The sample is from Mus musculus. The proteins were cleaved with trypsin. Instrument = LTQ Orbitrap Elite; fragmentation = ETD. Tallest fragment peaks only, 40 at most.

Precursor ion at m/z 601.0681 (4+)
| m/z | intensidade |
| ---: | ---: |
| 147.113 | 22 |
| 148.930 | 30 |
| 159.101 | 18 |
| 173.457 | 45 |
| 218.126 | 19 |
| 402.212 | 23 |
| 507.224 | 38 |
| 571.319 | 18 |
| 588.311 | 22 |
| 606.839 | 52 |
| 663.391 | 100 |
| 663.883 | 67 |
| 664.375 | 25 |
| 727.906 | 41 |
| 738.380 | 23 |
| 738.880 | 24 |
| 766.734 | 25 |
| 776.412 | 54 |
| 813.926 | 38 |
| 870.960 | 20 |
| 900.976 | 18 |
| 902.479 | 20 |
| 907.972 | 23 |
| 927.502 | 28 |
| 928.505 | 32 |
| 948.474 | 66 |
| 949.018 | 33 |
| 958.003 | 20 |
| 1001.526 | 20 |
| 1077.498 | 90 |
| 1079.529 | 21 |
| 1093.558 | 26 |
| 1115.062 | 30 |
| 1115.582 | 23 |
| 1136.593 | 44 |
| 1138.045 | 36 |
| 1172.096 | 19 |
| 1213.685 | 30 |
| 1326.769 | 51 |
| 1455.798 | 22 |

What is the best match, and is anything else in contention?
SLEC[Carbamidomethyl]RLDGELAITKPNVSSPSK
Conf.: 99%

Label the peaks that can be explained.
147.113 [y1], 218.126 [z2], 402.212 [z4], 507.224 [c4], 571.319 [z11^2+], 588.311 [z6], 606.839 [z12^2+], 727.906 [z14^2+], 738.380 [c13^2+], 738.880 [c13^2+ iso1], 766.734 [z21^3+], 776.412 [c6], 813.926 [z16^2+], 907.972 [c16^2+], 927.502 [z9], 928.505 [z9+H], 1077.498 [c9], 1136.593 [c21^2+], 1213.685 [z12+H], 1326.769 [z13+H], 1455.798 [z14+H]